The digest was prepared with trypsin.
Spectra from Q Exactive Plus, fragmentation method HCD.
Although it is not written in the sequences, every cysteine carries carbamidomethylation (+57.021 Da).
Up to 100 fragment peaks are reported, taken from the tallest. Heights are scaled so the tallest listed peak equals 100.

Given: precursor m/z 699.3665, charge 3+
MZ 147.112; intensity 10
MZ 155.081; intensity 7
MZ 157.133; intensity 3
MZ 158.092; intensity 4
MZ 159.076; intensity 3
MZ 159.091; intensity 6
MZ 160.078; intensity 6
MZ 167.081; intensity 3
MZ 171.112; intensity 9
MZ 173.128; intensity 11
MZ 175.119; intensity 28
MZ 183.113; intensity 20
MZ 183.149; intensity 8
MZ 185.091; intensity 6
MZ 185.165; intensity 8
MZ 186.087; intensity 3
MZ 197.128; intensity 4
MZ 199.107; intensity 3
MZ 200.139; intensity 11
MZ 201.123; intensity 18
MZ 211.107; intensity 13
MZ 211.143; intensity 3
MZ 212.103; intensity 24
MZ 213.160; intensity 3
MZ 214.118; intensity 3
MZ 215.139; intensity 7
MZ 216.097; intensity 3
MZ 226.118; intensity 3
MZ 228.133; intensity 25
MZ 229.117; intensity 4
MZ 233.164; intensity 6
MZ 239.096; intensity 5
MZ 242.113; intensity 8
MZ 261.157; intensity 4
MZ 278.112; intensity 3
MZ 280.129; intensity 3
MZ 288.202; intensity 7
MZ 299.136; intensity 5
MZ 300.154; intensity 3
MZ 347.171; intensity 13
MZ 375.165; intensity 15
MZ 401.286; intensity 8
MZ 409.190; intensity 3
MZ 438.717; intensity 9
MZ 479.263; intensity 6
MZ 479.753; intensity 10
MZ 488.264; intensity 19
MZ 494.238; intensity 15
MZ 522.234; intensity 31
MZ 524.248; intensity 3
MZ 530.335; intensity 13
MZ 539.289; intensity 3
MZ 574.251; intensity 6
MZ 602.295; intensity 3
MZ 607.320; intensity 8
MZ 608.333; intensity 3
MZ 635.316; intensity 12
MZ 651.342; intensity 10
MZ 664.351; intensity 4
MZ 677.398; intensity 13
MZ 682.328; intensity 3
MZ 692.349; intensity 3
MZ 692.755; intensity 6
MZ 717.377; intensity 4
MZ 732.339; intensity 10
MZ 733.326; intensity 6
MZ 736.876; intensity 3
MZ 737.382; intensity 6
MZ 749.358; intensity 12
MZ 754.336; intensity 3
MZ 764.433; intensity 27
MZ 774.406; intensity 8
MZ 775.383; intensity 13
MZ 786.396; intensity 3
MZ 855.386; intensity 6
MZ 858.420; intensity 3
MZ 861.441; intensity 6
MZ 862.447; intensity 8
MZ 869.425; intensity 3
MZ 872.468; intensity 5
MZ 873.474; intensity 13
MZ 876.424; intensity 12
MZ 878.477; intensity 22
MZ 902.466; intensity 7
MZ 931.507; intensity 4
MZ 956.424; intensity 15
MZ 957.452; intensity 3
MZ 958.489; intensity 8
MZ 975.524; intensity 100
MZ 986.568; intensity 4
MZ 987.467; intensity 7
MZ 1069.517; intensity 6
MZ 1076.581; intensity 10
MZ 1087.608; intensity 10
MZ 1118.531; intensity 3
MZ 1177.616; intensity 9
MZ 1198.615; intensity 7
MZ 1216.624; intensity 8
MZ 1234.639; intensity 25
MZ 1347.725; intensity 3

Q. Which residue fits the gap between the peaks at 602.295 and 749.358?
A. For a gap of 147.063, the match is phenylalanine (F), with residue mass 147.068.

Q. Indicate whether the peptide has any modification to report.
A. No, none to report.

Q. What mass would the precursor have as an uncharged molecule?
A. 2095.078 Da, from (m/z − 1.00728) × 3.

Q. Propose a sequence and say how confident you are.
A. LNPGGYFIGTTPNSFELIR
Match probability: 99%

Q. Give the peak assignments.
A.
| m/z | ion |
|---|---|
| 175.119 | y1 |
| 288.202 | y2 |
| 401.286 | y3 |
| 530.335 | y4 |
| 677.398 | y5 |
| 764.433 | y6 |
| 878.477 | y7 |
| 975.524 | y8 |
| 488.264 | y8 2+ |
| 1076.581 | y9 |
| 1177.616 | y10 |
| 1234.639 | y11 |
| 1347.725 | y12 |
| 228.133 | b2 |
| 602.295 | b6 |
| 749.358 | b7 |
| 862.447 | b8 |
| 158.092 | y1-NH3 |
| 861.441 | y7-NH3 |
| 958.489 | y8-NH3 |
| 479.263 | y8-H2O 2+ |
| 479.753 | y8-NH3 2+ |
| 1216.624 | y11-H2O |
| 211.107 | b2-NH3 |
| 732.339 | b7-NH3 |
| 200.139 | a2 |
| 155.081 | internal-PG |
| 159.076 | internal-GT |
| 171.112 | internal-IG |
| 199.107 | internal-TP |
| 212.103 | internal-NP |
| 278.112 | internal-GGY |
| 299.136 | internal-PNS |
| 300.154 | internal-TTP |
| 375.165 | internal-PGGY |
| 522.234 | internal-PGGYF |
| 635.316 | internal-PGGYFI |

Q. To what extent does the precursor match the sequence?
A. The m/z calculates to 699.3652, so the error is +1.8 ppm.

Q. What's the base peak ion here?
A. The peak at m/z 975.524 is assigned to y8, which represents the last 8 residues (PNSFELIR), charge 1+.